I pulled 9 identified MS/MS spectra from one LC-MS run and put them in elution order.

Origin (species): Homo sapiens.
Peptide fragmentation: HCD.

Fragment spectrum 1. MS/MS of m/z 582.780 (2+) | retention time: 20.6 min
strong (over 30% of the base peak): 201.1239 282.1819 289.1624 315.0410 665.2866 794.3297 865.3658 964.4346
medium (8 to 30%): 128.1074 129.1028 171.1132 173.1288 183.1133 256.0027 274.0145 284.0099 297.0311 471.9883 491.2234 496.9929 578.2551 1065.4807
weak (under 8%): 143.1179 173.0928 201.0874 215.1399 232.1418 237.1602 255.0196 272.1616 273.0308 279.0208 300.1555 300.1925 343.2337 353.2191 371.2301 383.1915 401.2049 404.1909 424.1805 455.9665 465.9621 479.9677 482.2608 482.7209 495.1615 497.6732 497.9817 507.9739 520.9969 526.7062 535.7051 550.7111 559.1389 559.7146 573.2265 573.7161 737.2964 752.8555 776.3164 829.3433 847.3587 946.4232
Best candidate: VTVAESSSDGRG, firm
Peak labels: 865.37 y9, 665.29 y7, 794.33 y8, 964.43 y10, 282.18 b3-H2O, 201.12 b2, 289.16 y3, 173.13 a2, 183.11 b2-H2O, 578.26 y6, 491.22 y5, 171.11 internal-VA, 1065.48 y11, 371.23 b4, 300.16 internal-VAE, 776.32 y8-H2O, 232.14 y2, 143.12 internal-VA-CO, 300.19 b3, 343.23 a4, 847.36 y9-H2O, 272.16 internal-TVA, 404.19 y4, 201.09 internal-AE, 401.20 internal-TVAE, 482.26 b5-H2O, 424.18 y9-H2O++, 353.22 b4-H2O, 946.42 y10-H2O, 173.09 internal-AE-CO, 482.72 y10++

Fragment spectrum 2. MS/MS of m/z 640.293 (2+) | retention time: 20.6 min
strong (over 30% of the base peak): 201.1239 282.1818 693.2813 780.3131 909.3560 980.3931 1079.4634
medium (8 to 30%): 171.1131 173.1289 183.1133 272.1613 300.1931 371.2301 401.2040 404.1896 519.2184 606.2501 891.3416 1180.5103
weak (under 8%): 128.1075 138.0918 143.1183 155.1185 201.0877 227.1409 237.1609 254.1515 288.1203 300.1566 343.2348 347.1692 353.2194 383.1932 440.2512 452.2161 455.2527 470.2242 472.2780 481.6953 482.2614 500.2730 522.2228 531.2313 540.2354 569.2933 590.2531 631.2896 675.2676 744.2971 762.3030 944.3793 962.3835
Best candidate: VTVAESSSDGRGD, firm
Peak labels: 980.39 y10, 780.31 y8, 909.36 y9, 282.18 b3-H2O, 1079.46 y11, 201.12 b2, 693.28 y7, 404.19 y4, 173.13 a2, 183.11 b2-H2O, 606.25 y6, 171.11 internal-VA, 371.23 b4, 891.34 y9-H2O, 300.19 b3, 272.16 internal-TVA, 1180.51 y12, 519.22 y5, 401.20 internal-TVAE, 300.16 internal-VAE, 201.09 internal-AE, 962.38 y10-H2O, 482.26 b5-H2O, 143.12 internal-VA-CO, 343.23 a4, 540.24 y11++, 762.30 y8-H2O, 481.70 y10-H2O++, 500.27 b5, 631.29 precursor-H2O++, 288.12 internal-AES, 569.29 b6-H2O, 472.28 a5, 531.23 y11-H2O++, 254.15 internal-TVA-H2O, 353.22 b4-H2O, 347.17 y3, 675.27 y7-H2O

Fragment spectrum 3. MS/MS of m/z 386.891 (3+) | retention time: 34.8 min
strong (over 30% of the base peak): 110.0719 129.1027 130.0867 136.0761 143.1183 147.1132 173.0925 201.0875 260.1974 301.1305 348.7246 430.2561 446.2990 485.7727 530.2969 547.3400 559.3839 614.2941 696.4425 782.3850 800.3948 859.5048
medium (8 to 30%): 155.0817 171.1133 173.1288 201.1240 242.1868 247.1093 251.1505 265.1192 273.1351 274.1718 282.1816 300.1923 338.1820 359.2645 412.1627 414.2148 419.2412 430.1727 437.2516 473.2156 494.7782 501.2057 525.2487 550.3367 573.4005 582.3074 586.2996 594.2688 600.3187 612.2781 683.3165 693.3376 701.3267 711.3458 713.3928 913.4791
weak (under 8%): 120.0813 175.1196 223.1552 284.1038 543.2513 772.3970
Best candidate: VAEYHLSVIK, firm
Peak labels: 147.11 y1, 130.09 y1-NH3, 530.30 y9++, 559.38 y5, 430.26 y7++, 696.44 y6, 348.72 y6++, 129.10 y1-H2O, 143.12 a2, 446.30 y4, 782.39 b7-H2O, 136.08 immonium Y, 260.20 y2, 173.09 internal-AE-CO, 859.50 y7, 110.07 immonium H, 201.09 internal-AE, 485.77 y8-H2O++, 301.13 internal-YH, 800.39 b7, 171.11 b2, 412.16 internal-EYH-H2O, 251.15 internal-HL, 430.17 internal-EYH, 494.78 y8++, 414.21 internal-YHL, 437.25 internal-HLSV, 282.18 internal-LSV-H2O, 173.13 internal-LS-CO, 273.14 internal-YH-CO, 300.19 internal-LSV, 242.19 y2-H2O, 201.12 internal-LS, 359.26 y3, 338.18 internal-HLS, 772.40 a7, 223.16 internal-HL-CO

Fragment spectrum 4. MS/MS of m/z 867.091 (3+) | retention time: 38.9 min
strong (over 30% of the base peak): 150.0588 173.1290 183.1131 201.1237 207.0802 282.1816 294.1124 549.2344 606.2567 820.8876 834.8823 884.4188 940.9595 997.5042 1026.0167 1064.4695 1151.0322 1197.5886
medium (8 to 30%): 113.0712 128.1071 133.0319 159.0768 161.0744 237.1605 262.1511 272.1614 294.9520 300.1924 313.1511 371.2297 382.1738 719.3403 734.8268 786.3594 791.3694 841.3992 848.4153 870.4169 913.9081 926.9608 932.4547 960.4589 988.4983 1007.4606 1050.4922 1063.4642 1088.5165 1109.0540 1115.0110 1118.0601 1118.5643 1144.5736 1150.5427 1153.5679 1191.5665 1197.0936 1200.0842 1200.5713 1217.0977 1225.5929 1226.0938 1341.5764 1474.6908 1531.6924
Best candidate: VTVAESSSDGRGDNVGHVIIGPSASGM, firm
Peak labels: 150.06 y1, 940.96 b19++, 884.42 b18++, 834.88 b17++, 997.50 b20++, 606.26 y7, 207.08 y2, 282.18 b3-H2O, 201.12 b2, 173.13 a2, 294.11 y3, 1026.02 b21++, 183.11 b2-H2O, 549.23 y6, 1197.59 b25++ isotope, 719.34 y8, 1109.05 b23-H2O++, 1118.56 b23++ isotope, 1153.57 b24++, 1144.57 b24-H2O++, 1226.09 b26++ isotope, 159.08 internal-SA, 1150.54 y24++, 1197.09 b25++, 1050.49 y22++, 272.16 internal-TVA, 1217.10 b26-NH3++, 1118.06 b23++, 1474.69 b15, 1115.01 y23++, 988.50 b20-H2O++, 371.23 b4, 1531.69 b16, 1225.59 b26++, 300.19 b3, 313.15 internal-GPSA, 1191.57 y25-NH3++, 932.45 b19-NH3++

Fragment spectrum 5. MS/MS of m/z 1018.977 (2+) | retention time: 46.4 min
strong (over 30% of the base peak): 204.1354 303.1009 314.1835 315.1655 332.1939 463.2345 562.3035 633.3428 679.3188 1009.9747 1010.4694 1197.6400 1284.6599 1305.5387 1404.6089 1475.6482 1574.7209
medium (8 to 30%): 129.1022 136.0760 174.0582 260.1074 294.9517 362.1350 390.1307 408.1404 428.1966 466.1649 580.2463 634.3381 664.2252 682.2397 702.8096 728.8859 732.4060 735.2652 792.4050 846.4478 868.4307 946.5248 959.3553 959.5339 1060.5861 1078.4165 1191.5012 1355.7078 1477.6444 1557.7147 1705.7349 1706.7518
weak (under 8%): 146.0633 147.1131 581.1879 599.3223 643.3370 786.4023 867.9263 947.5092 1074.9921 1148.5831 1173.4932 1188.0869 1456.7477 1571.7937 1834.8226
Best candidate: (ac)-MEYDTASHTLNVAVMQGK, firm
Peak labels: 463.23 y4, 1010.47 precursor-NH3++, 204.14 y2, 633.34 y6, 332.19 y3, 303.10 b2, 315.17 y3-NH3, 562.30 y5, 1404.61 b12, 1475.65 b13, 1305.54 b11, 1009.97 precursor-H2O++, 1574.72 b14, 314.18 y3-H2O, 1284.66 y12, 1197.64 y11, 664.23 b5-H2O, 1060.59 y10, 846.45 y8, 735.27 b6-H2O, 728.89 y14++, 174.06 b1, 682.24 b5, 959.53 y9, 634.34 y12-NH3++, 1078.42 b9, 1191.50 b10, 408.14 internal-EYD, 702.81 b12++, 732.41 y7, 466.16 b3, 260.11 internal-MQ, 1706.75 b15 isotope, 129.10 y1-H2O, 959.36 b8-H2O, 1355.71 y13, 390.13 internal-EYD-H2O, 1705.73 b15, 1557.71 b14-NH3, 136.08 immonium Y, 581.19 b4, 1456.75 y14, 786.40 y15++, 1571.79 y15, 147.11 y1, 1173.49 b10-H2O, 867.93 y16++, 599.32 y11++, 146.06 a1

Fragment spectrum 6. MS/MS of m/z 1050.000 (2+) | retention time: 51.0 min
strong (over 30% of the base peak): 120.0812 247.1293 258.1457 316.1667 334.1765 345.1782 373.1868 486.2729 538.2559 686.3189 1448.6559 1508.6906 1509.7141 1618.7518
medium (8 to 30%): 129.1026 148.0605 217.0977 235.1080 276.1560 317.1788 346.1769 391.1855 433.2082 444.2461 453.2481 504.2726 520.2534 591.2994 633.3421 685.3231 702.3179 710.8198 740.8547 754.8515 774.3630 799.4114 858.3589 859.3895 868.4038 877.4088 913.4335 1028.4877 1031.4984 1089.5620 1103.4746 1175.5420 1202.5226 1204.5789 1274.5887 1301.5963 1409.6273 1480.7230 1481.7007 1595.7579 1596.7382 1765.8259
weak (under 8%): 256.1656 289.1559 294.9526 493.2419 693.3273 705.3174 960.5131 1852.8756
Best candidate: FSVFGIDEDERNVSTGVVE, firm
Peak labels: 316.17 b3-H2O, 247.13 y2, 1448.66 y13, 1508.69 b13, 120.08 immonium F, 538.26 b5, 334.18 b3, 258.15 internal-TGV, 345.18 internal-VSTG, 1618.75 y15, 235.11 b2, 868.40 b16-H2O++, 217.10 b2-H2O, 1089.56 y10, 148.06 y1, 520.25 b5-H2O, 1595.76 b14, 877.41 b16++, 754.85 b13++, 1204.58 y11, 1765.83 y16, 1409.63 b12, 433.21 internal-FGID, 504.27 y5, 633.34 b6-H2O, 591.30 y6, 1852.88 b17, 705.32 b12++, 256.17 internal-GVV, 960.51 y9

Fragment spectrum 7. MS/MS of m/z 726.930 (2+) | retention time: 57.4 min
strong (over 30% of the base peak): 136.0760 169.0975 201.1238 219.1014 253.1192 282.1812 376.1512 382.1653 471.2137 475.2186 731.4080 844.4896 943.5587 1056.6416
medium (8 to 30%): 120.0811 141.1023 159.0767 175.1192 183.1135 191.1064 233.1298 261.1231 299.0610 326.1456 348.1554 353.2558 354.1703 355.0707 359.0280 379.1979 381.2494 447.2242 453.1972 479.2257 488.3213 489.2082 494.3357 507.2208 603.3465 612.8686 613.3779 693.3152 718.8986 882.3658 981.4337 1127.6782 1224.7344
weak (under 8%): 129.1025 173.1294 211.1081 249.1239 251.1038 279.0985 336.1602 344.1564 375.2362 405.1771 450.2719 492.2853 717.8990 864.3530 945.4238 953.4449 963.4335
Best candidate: (ac)-SVPAIVLQDLSLR, firm
Peak labels: 844.49 y7, 943.56 y8, 282.18 internal-PAI, 731.41 y6, 1056.64 y9, 201.12 a2, 612.87 y11++, 1224.73 y11, 381.25 internal-VPAI, 488.32 y4, 603.35 y5, 175.12 y1, 1127.68 y10, 379.20 b4-H2O, 494.34 internal-PAIVL, 375.24 y3, 211.11 b2-H2O, 492.29 b5-H2O

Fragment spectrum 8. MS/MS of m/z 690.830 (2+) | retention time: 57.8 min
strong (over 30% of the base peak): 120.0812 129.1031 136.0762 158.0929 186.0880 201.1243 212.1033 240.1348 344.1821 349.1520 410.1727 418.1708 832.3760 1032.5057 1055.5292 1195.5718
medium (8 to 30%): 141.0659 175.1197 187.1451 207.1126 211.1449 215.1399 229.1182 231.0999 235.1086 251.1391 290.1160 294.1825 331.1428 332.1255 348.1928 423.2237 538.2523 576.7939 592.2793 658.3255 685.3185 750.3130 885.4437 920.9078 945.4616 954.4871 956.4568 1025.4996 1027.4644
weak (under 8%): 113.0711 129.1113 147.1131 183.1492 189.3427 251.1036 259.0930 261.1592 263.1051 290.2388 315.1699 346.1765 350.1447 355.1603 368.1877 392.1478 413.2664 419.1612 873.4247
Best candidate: NAYSIFFDEKF, firm
Peak labels: 136.08 immonium Y, 158.09 a2, 1032.51 y8, 349.15 b3, 186.09 b2, 120.08 immonium F, 201.12 internal-SI, 410.17 internal-FFD, 1195.57 y9, 418.17 b4-H2O, 538.25 y4, 685.32 y5, 294.18 y2, 348.19 internal-SIF, 207.11 internal-AY-CO, 332.13 b3-NH3, 423.22 y3, 331.14 b3-H2O, 235.11 internal-AY, 392.15 internal-FDE, 263.11 internal-FD, 251.10 internal-YS, 261.16 internal-IF, 419.16 b4-NH3

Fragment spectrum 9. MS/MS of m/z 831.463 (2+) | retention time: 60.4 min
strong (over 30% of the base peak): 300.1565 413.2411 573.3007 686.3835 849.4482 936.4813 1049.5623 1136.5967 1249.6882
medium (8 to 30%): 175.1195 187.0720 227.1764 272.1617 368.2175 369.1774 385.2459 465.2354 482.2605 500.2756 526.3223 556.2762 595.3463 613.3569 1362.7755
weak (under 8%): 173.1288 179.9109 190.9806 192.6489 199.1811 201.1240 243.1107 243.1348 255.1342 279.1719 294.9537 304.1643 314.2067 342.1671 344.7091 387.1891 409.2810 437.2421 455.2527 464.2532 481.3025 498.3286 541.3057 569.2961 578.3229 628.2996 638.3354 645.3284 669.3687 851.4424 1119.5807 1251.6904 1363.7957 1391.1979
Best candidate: GEILLSLSYLPTAER, firm
Peak labels: 936.48 y8, 1136.60 y10, 573.30 y5, 300.16 b3, 849.45 y7, 686.38 y6, 1049.56 y9, 413.24 b4, 1249.69 y11, 187.07 b2, 595.35 b6-H2O, 175.12 y1, 227.18 internal-IL, 385.25 a4, 556.28 y5-NH3, 1362.78 y12, 272.16 a3, 613.36 b6, 526.32 b5, 498.33 a5, 199.18 internal-IL-CO, 173.13 internal-LS-CO, 1119.58 y10-NH3, 243.13 internal-EI, 304.16 y2, 314.21 internal-LLS, 201.12 internal-LS